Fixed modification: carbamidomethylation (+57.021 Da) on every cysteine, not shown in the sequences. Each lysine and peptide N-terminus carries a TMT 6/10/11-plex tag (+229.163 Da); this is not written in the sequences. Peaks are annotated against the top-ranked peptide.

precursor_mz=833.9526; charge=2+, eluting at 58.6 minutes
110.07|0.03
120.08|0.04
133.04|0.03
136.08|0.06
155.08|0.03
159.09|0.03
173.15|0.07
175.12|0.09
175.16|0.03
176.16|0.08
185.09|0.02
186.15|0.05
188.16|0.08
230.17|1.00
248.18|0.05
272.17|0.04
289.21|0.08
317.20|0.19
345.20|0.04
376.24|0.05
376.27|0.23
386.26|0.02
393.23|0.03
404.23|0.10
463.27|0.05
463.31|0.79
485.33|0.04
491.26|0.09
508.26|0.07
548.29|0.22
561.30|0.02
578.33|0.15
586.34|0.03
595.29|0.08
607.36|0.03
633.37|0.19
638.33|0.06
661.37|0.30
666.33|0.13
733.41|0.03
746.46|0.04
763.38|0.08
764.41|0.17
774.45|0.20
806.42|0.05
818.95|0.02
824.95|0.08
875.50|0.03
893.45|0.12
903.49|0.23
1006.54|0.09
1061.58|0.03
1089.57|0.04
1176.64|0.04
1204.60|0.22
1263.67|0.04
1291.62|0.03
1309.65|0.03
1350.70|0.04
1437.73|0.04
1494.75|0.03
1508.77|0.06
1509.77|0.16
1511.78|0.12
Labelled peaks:
  159.09 imm W
  230.17 whole tag
  289.21 a1
  317.20 b1
  376.24 a2
  376.27 y1
  404.23 b2
  463.27 a3
  463.31 y2
  491.26 b3
  548.29 b4
  561.30 y3-NH3
  578.33 y3
  633.37 a5
  661.37 b5
  746.46 a6
  764.41 y4
  774.45 b6
  824.95 parent-H2O^2+
  875.50 a7
  893.45 y5
  903.49 b7
  1006.54 y6
  1061.58 a8
  1089.57 b8
  1176.64 y8
  1204.60 b9
  1263.67 y9
  1291.62 b10
  1350.70 y10
Suggested sequence: SSSGLLEWDSK
Estimated confidence: high, 99%
Modifications: only the fixed ones; Elemental formula: C68[13C]8H121N15[15N]2O24; Cleavages seen: 10 of 10

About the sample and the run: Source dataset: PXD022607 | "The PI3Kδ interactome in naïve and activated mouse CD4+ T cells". organism=Mus musculus. Recorded for this sample: material: CD4+ T cell blasts; extract: streptavidin affinity purification; mixed: p110δ-AviTag vs control pull-down, unstimulated vs TCR-stimulated. Proteins were subjected to digestion with trypsin. The fragmentation method was HCD, and the measurements were made on Q Exactive Plus.